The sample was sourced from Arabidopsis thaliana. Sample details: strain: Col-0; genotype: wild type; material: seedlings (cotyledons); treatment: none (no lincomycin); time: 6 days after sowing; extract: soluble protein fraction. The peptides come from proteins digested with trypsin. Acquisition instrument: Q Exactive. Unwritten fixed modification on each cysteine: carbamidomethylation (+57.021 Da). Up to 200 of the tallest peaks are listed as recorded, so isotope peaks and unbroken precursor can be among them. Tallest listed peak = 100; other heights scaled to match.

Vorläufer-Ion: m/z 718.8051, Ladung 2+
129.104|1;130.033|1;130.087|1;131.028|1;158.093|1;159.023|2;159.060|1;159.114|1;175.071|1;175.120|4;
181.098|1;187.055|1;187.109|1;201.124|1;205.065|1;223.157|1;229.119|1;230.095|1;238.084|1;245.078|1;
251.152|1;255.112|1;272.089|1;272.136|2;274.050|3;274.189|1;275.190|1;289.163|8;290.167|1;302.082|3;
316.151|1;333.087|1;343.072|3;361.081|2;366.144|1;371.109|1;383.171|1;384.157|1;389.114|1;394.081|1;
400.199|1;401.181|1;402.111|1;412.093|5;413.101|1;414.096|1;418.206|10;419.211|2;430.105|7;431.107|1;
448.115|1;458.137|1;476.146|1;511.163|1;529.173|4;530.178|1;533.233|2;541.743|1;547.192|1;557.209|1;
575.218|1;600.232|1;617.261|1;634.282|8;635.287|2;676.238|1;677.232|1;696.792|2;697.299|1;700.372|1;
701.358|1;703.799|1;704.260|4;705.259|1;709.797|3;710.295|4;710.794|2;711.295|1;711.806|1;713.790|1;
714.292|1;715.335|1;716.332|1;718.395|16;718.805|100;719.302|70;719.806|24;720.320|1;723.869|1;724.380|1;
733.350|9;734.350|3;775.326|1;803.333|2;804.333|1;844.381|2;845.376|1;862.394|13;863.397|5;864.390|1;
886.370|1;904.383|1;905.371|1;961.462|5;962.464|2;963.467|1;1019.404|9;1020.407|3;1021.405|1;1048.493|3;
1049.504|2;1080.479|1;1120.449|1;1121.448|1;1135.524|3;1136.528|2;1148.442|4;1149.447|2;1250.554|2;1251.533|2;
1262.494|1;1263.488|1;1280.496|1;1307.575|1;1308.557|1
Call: M[Oxidation]GD[Dehydrated]SSVEVTDENR
Conf.: 0.60
Precursor neutral mass: 1435.596 Da
Peak labels:
* 158.093 = y1-NH3
* 159.114 = int. SV-CO
* 175.071 = int. SS
* 175.120 = y1
* 187.055 = b2-H2O
* 187.109 = int. SV
* 201.124 = int. VT
* 205.065 = b2
* 229.119 = int. VE
* 238.084 = b3-CH4SO
* 245.078 = int. DE
* 272.089 = int. D[Dehydrated]SS
* 272.136 = y2-NH3
* 289.163 = y2
* 290.167 = y2 13C
* 302.082 = b3
* 316.151 = int. SVE
* 389.114 = b4
* 400.199 = y3-H2O
* 401.181 = y3-NH3
* 418.206 = y3
* 419.211 = y3 13C
* 458.137 = b5-H2O
* 476.146 = b5
* 533.233 = y4
* 557.209 = b6-H2O
* 575.218 = b6
* 617.261 = y5-NH3
* 634.282 = y5
* 635.287 = y5 13C
* 704.260 = b7
* 705.259 = b7 13C
* 709.797 = parent-H2O++
* 710.295 = parent-NH3++
* 710.794 = parent-NH3++ 13C
* 711.295 = parent-NH3++ 13C2
* 715.335 = y6-H2O
* 718.805 = parent++
* 719.302 = parent++ 13C
* 719.806 = parent++ 13C2
* 733.350 = y6
* 734.350 = y6 13C
* 803.333 = b8
* 804.333 = b8 13C
* 844.381 = y7-H2O
* 862.394 = y7
* 863.397 = y7 13C
* 886.370 = b9-H2O
* 904.383 = b9
* 961.462 = y8
* 962.464 = y8 13C
* 963.467 = y8 13C2
* 1019.404 = b10
* 1020.407 = b10 13C
* 1021.405 = b10 13C2
* 1048.493 = y9
* 1049.504 = y9 13C
* 1120.449 = a11
* 1121.448 = a11 13C
* 1135.524 = y10
* 1136.528 = y10 13C
* 1148.442 = b11
* 1149.447 = b11 13C
* 1262.494 = b12
* 1263.488 = b12 13C